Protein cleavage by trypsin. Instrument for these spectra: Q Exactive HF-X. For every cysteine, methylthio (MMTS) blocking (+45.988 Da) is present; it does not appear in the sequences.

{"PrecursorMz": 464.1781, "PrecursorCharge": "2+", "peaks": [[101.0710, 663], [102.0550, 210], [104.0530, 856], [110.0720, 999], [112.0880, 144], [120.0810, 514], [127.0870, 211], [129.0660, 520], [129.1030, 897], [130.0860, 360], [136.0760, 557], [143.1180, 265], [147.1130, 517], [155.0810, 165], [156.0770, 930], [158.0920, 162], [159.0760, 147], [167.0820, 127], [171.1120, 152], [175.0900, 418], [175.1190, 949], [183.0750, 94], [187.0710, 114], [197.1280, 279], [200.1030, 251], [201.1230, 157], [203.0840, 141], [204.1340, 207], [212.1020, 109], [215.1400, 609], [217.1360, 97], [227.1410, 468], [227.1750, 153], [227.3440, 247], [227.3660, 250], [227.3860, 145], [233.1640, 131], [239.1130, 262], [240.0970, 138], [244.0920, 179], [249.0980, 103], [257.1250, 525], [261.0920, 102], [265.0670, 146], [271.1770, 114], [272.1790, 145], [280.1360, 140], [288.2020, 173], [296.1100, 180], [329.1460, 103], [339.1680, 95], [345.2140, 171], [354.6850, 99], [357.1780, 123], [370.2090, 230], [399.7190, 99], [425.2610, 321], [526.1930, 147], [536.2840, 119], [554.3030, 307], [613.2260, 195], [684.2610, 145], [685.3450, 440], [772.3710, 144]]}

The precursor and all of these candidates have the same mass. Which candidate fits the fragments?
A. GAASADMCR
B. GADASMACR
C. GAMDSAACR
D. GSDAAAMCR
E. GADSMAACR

B, i.e. GADASMACR. Matched b and y ions: 3 for A, 6 for B, 2 for C, 2 for D and 4 for E.

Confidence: confident, 99%
Ion assignments:
  175.12 y(1)
  526.19 y(4)
  613.23 y(5)
  684.26 y(6)
  129.07 b(2)
  244.09 b(3)
  158.09 y(1)-NH3
  101.07 a(2)
  104.05 M immonium
  112.09 R-NH3 immonium